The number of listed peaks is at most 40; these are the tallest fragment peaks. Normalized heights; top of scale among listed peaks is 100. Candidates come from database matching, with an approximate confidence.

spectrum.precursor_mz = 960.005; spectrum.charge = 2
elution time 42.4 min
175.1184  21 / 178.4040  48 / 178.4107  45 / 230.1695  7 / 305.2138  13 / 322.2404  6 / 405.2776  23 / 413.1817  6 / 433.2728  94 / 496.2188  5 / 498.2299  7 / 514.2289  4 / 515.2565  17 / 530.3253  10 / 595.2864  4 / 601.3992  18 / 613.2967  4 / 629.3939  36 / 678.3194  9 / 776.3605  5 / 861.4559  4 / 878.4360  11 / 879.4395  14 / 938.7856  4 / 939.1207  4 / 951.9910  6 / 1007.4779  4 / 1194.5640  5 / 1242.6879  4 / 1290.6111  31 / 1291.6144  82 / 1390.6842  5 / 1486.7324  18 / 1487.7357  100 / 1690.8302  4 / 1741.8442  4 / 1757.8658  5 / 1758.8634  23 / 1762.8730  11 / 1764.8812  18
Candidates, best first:
* [TMTpro]-QPVPWETVYPGADR | 0.99
Formula: C82[13C]7H132N20[15N]2O25 | Bonds covered: 8 of 13 | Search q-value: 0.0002 | Protein match: Mitogen-activated protein kinase 7 (MAPK7, Q13164) | Residues: 305-318 | Order not shown by the fragments: P4-W5, T7-V8, P10-D13
Assignments:
- y1, 175.1184
- cleaved tag, 305.2138
- a1, 405.2776
- internal-PWE, 413.1817
- b1, 433.2728
- y5-NH3, 498.2299
- internal-PWET, 514.2289
- y5, 515.2565
- b2, 530.3253
- a3, 601.3992
- internal-PWETV, 613.2967
- b3, 629.3939
- y6, 678.3194
- internal-PWETVY, 776.3605
- y8, 878.4360
- y9, 1007.4779
- y11, 1290.6111
- y13, 1486.7324

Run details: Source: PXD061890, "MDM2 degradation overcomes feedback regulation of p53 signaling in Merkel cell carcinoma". The sample material stems from Homo sapiens. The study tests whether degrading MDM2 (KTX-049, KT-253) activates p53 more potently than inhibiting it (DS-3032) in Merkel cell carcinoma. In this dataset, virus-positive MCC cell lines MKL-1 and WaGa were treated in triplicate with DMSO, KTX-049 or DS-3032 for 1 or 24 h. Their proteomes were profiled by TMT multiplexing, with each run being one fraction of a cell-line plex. The enzyme used for digestion was trypsin. Recorded with HCD fragmentation (instrument: Orbitrap Fusion Lumos).